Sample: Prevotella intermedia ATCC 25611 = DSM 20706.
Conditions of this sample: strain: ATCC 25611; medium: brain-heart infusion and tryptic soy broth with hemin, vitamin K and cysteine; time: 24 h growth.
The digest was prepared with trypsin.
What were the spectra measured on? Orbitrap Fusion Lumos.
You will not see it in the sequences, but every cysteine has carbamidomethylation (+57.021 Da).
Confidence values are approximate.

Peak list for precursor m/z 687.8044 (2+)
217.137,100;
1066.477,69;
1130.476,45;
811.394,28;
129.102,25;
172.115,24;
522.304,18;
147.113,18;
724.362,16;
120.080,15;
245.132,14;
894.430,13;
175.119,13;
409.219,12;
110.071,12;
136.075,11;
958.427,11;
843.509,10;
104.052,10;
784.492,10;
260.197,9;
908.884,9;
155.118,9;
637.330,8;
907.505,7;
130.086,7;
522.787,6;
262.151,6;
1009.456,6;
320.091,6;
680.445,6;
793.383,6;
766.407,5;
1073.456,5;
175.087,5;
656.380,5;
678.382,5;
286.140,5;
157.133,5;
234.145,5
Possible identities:
* MIGDM[+15.9949]SSDIFSR (very high)
Molecular formula: C56H91N15O21S2 | Calculated monoisotopic mass: 1373.5955 Da | Precursor mass error: -0.9 ppm | Explained intensity: 68% | Bonds covered: 10 of 11 | Protein: Phosphoserine aminotransferase (serC, A0A2D3L5L3) | Protein positions: 163-174 | Species: Prevotella intermedia | Precursor neutral mass: 1373.594 Da | Order taken from the database: M1-I2
Identified fragments: 175.12 [y1] | 262.15 [y2] | 409.22 [y3] | 522.30 [y4] | 637.33 [y5] | 724.36 [y6] | 811.39 [y7] | 958.43 [y8] | 1073.46 [y9] | 1130.48 [y10] | 245.13 [b2] | 793.38 [y7-H2O] | 894.43 [y8-CH4SO] | 1009.46 [y9-CH4SO] | 1066.48 [y10-CH4SO] | 217.14 [a2] | 286.14 [IGD internal] | 320.09 [GDM[+15.9949] internal] | 104.05 [M immonium] | 120.08 [F immonium]